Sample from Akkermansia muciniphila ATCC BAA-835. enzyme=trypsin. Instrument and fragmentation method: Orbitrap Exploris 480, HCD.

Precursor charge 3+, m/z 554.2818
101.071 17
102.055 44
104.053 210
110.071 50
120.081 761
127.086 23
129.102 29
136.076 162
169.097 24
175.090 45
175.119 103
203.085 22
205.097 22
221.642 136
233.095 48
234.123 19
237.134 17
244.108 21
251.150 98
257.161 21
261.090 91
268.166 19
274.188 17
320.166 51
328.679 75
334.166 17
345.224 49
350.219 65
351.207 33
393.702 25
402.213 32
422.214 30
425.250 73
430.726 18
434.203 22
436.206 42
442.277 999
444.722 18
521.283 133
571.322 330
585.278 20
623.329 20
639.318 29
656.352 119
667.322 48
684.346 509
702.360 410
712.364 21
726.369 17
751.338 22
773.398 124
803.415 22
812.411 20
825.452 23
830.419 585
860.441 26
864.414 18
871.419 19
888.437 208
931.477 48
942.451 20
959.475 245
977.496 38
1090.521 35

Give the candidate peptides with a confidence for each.
LHVGNYFGAMEPAVR
ID confidence: secure

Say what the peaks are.
442.277: y4; 120.081: immonium F; 830.419: y8; 684.346: b6; 702.360: y6; 571.322: y5; 959.475: b9; 104.053: immonium M; 888.437: b8; 136.076: immonium Y; 221.642: y4^2+; 521.283: b5; 773.398: y7; 656.352: a6; 175.119: y1; 251.150: b2; 261.090: internal-ME; 425.250: y4-17; 350.219: b3; 110.071: immonium H; 345.224: y3; 931.477: a9; 667.322: b6-17; 233.095: internal-ME-28; 175.090: internal-AM-28; 102.055: immonium E; 436.206: b8-17^2+; 977.496: y9; 1090.521: b10; 860.441: a8; 169.097: internal-PA; 203.085: internal-AM; 434.203: internal-VGNY; 205.097: internal-FG; 257.161: y2-17; 942.451: b9-17; 812.411: y8-18; 268.166: internal-PAV; 444.722: b8^2+; 274.188: y2; 334.166: b6-17^2+; 237.134: internal-HV

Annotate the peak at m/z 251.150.
Peak at m/z 251.150, assigned b2: the first 2 residues (LH), charge 1+.

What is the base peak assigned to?
The ion y4 accounts for m/z 442.277: the last 4 residues (PAVR), charge 1+.

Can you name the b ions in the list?
b2, b3, b5, b6, b8, b9 and b10.

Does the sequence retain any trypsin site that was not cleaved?
None were missed.